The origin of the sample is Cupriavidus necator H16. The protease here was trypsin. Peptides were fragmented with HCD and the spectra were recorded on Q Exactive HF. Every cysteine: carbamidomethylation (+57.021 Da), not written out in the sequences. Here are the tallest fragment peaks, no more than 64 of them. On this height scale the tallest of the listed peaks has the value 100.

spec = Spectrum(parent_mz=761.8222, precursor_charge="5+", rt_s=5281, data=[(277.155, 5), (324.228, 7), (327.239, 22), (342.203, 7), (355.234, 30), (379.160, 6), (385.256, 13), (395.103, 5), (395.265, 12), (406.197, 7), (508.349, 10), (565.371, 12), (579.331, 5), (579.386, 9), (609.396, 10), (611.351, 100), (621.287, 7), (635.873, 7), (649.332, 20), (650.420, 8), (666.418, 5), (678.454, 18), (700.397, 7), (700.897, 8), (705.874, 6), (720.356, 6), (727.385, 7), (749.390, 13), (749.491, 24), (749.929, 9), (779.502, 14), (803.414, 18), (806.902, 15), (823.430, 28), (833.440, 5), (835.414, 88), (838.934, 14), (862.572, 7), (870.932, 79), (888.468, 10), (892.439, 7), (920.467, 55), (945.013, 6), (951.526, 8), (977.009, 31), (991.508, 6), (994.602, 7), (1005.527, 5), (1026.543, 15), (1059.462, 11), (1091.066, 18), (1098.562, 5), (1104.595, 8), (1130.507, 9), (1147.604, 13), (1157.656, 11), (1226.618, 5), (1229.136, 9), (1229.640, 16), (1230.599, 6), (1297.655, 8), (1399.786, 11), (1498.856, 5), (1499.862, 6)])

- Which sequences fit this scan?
  ALAVPLLALTGLSQYLEVLVAGDSIAQM(ox)KPDPEPLR
Certainty: very high, 99%

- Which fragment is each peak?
  internal-YL (277.155) | internal-PLL (324.228) | a4 (327.239) | internal-LEV (342.203) | b4 (355.234) | internal-SQY (379.160) | y3 (385.256) | internal-PLLA (395.265) | internal-YLE (406.197) | internal-PLLAL (508.349) | b6 (565.371) | internal-PLLALT (609.396) | y5 (611.351) | y11(2+) (649.332) | b7 (678.454) | y12(2+) (705.874) | y13(2+) (749.390) | b8 (749.491) | y15-64(2+) (803.414) | y14(2+) (806.902) | y7 (823.430) | y15(2+) (835.414) | y16-64(2+) (838.934) | b9 (862.572) | y16(2+) (870.932) | y17-64(2+) (888.468) | y17(2+) (920.467) | y18-64(2+) (945.013) | y8 (951.526) | y18(2+) (977.009) | y19(2+) (1026.543) | y20(2+) (1091.066) | y9 (1098.562) | y21(2+) (1147.604) | y10 (1226.618) | y22(2+) (1229.136) | y22(2+) iso1 (1229.640) | y11 (1297.655)

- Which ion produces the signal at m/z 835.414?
  Ion: y15(2+). m/z: 835.414. Corresponds to the last 15 residues (GDSIAQMKPDPEPLR), charge 2+.

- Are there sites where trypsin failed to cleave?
  No, none.